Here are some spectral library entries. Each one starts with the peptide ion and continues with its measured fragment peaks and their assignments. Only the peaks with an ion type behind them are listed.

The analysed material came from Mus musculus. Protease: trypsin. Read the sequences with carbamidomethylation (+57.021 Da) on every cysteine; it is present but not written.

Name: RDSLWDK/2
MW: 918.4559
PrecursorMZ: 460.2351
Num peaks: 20
129.102 66 y1-H2O
130.086 63 y1-NH3
147.113 82 y1
159.091 56 imm. W
173.128 16 int SL-CO
201.124 9 int SL
244.130 11 y2-H2O
245.112 9 y2-NH3
262.139 52 y2
272.135 11 b2
359.167 14 b3
444.257 26 a4
448.216 8 y3
451.226 10 precursor-H2O++
451.727 11 precursor-H2O++ iso1
472.251 69 b4
630.335 49 a5
658.330 50 b5
756.333 14 b6-NH3
773.357 100 b6
Confidence: high, 99%

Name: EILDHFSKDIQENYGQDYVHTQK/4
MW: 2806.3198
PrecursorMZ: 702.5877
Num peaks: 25
101.071 21 imm. Q
102.055 12 a1
110.072 41 imm. H
120.081 25 imm. F
129.102 42 y1-H2O
130.086 15 y1-NH3
136.076 100 imm. Y
147.113 27 y1
215.139 71 a2
243.133 20 b2
275.172 10 y2
376.219 28 y3
495.269 15 y4-H2O
513.279 46 y4
534.261 14 b9-H2O++
538.263 11 y9++
590.296 10 b5-H2O
612.349 26 y5
698.087 10 precursor-H2O++++
698.333 18 precursor-NH3++++
775.410 20 y6
785.380 10 b13++
890.436 30 y7
1008.449 11 b17-NH3++
1075.516 25 y9
Confidence: high, 99%

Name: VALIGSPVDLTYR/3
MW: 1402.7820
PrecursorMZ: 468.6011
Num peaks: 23
136.076 19 imm. Y
143.118 18 a2
157.133 10 int AL-CO
169.133 16 int PV-CO
171.113 27 b2
175.119 26 y1
185.129 8 int AL
197.129 8 int PV
199.180 13 int LI-CO
227.176 8 int LI
284.196 18 b3
312.155 15 int PVD
321.155 12 y2-NH3
338.182 12 y2
432.235 11 y7++
439.230 35 y3
523.325 18 b6-H2O
541.334 12 b6
552.314 39 y4
667.340 100 y5
766.409 16 y6
863.460 12 y7
1007.514 15 y9
Confidence: high, 99%

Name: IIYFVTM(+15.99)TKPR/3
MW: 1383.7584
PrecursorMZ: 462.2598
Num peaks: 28
120.081 47 imm. F
136.076 73 imm. Y
175.119 13 y1
199.180 100 a2
227.176 22 b2
249.159 15 int IY-CO
272.172 20 y2
277.155 8 int IY
283.144 73 int YF-CO
311.139 47 int YF
343.204 13 y6-CH4SO++
375.202 28 y6++
392.738 8 y7-CH4SO++
400.267 8 y3
424.736 20 y7++
466.274 10 y8-CH4SO++
498.271 22 y8++
501.314 19 y4
547.802 10 y9-CH4SO++
579.801 16 y9++
584.353 15 y5-CH4SO
648.351 12 y5
685.400 47 y6-CH4SO
749.396 48 y6
784.469 36 y7-CH4SO
848.465 37 y7
931.535 13 y8-CH4SO
995.534 12 y8
Confidence: high, 99%